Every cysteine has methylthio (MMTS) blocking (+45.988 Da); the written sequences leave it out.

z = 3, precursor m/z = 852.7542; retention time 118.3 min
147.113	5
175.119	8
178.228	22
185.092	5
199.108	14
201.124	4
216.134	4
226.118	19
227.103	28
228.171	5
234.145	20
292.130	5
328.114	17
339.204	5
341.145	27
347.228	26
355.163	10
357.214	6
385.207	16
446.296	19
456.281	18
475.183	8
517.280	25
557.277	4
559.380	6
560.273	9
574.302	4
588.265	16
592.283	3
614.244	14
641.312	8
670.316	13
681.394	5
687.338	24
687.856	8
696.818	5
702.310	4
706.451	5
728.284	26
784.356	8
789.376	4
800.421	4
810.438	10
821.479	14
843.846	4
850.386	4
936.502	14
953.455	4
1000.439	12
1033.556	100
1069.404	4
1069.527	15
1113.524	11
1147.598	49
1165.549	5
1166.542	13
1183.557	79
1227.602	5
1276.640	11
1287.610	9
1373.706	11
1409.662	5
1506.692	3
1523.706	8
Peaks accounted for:
y1: 147.11
y2: 234.15
y3: 347.23
y4: 446.30
y5: 559.38
y6: 706.45
y7: 821.48
y8: 936.50
y9: 1033.56
y9^2: 517.28
y10: 1147.60
y10^2: 574.30
y11: 1276.64
y12: 1373.71
b2: 228.17
b4: 456.28
b6: 681.39
b7: 810.44
b10: 1069.53
b11: 1183.56
b11^2: 592.28
b13: 1409.66
b14: 1523.71
y2-18: 216.13
b11-18: 1165.55
b11-17: 1166.54
b13-17^2: 696.82
internal EP-28: 199.11
internal LS: 201.12
internal PQ: 226.12
internal EP: 227.10
internal PDD: 328.11
internal KVE-18: 339.20
internal NPE: 341.15
internal EPQ: 355.16
internal KVE: 357.21
internal PDDF: 475.18
internal PDDFL: 588.27
internal PQEGSD: 614.24
internal PDDFLV: 687.34
Proposed peptide: VKVEPQEGSDNPENPDDFLVLSK
Confidence: 0.95
Formula: C111H174N28O41 | Calculated mass: 2555.2391 Da | Error: +0.6 ppm | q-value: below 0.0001 | Observed mass: 2555.241 Da | Order not shown by the fragments: V1-K2, V3-E4, P5-Q6, G8-D10

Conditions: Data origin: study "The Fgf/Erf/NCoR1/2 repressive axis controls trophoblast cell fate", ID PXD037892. Species of origin: Mus musculus. Experimental condition: strain: TSGFP trophoblast stem cell line; material: trophoblast stem cells; genotype: Tbl1x-3xFlag overexpression; treatment: PD0325901; dose: 3 µM; extract: anti-FLAG co-immunoprecipitation of nuclear extract, on-bead digest; method: Orbitrap Fusion Lumos. Enzyme: trypsin. The data were collected using HCD fragmentation.